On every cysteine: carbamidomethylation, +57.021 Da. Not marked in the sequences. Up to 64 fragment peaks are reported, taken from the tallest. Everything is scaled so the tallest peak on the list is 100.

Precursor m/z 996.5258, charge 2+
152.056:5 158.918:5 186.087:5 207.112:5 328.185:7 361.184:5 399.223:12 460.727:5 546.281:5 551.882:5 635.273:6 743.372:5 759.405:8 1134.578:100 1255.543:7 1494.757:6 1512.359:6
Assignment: DIVAVNFVPGDNYILTGGK, probability 90%
PTMs: none
Formula: C91H142N22O28
Error: +0.3 ppm
Bonds covered: 5 of 18
Source protein: Small-subunit processome Utp12 domain-containing protein (CELE_F13H8.2, Q19433)
Observed mass: 1991.037 Da
Stretches of unproven order: D1-V3, N6-F7, P9-K19
Fragment annotation:
152.056 5 ?
158.918 5 ?
186.087 5 ?
207.112 5 ?
328.185 7 b_3
361.184 5 VNF internal
399.223 12 b_4
460.727 5 ?
546.281 5 ?
551.882 5 ?
635.273 6 ?
743.372 5 ?
759.405 8 b_7
1134.578 100 y_11
1255.543 7 ?
1494.757 6 y_14
1512.359 6 ?

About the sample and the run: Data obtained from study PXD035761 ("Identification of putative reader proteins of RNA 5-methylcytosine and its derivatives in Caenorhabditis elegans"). Sample: Caenorhabditis elegans. Conditions of this sample: material: whole worm lysate, RNA bait pulldown; time: gravid adult; medium: NGM plates with E. coli HB101. The proteins were cleaved with trypsin. Source instrument: Q Exactive. The software merged each recognised isotope cluster into one peak at charge 1.